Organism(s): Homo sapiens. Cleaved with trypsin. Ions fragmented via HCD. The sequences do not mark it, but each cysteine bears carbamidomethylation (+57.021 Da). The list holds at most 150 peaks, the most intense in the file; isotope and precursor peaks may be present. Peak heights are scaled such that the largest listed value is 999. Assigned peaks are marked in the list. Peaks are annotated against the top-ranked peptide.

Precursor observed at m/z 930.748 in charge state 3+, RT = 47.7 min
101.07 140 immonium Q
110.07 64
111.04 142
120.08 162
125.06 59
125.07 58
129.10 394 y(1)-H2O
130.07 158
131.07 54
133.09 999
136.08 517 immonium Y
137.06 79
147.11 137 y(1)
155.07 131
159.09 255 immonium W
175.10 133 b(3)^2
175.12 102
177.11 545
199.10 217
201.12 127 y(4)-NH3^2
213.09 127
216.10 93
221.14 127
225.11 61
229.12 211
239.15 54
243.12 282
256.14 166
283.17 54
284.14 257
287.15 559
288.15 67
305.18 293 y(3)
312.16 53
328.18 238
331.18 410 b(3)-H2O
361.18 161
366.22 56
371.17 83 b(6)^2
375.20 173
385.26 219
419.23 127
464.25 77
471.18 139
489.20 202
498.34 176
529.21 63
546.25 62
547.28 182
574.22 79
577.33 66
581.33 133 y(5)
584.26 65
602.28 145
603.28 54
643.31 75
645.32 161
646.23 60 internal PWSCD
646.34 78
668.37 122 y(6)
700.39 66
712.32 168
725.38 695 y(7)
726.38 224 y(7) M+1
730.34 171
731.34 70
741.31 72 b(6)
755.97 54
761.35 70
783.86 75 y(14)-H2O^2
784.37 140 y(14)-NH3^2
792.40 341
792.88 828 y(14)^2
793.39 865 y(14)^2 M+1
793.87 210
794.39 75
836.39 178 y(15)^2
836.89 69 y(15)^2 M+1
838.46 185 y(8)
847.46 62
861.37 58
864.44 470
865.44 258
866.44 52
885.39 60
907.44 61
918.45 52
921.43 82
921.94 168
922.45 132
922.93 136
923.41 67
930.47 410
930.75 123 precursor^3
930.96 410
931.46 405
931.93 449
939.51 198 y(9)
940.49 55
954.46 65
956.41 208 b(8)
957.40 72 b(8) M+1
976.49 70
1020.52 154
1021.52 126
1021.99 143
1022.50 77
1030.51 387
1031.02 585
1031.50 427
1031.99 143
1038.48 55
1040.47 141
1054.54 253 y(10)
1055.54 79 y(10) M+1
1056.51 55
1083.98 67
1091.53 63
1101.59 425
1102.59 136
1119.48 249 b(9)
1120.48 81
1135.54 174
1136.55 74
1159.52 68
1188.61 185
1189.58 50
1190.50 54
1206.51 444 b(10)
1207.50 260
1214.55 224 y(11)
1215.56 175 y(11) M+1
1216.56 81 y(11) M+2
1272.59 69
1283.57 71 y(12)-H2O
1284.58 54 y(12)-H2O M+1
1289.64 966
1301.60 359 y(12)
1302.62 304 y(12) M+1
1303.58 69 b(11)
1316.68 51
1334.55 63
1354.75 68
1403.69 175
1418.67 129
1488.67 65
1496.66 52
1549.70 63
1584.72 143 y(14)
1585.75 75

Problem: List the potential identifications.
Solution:
  YKGNDYSQYSPWSCDTIGSYIGTK | 99%
Probably co-isolated: SGTQDIQPGPLFNNNADGVATDITSTR, charge 3, m/z 930.45; its peaks: y(1) 175.12, y(4) 464.25, b(5) 489.20, y(5) 577.33, b(6) 602.28, b(7) 730.34, y(8) 864.44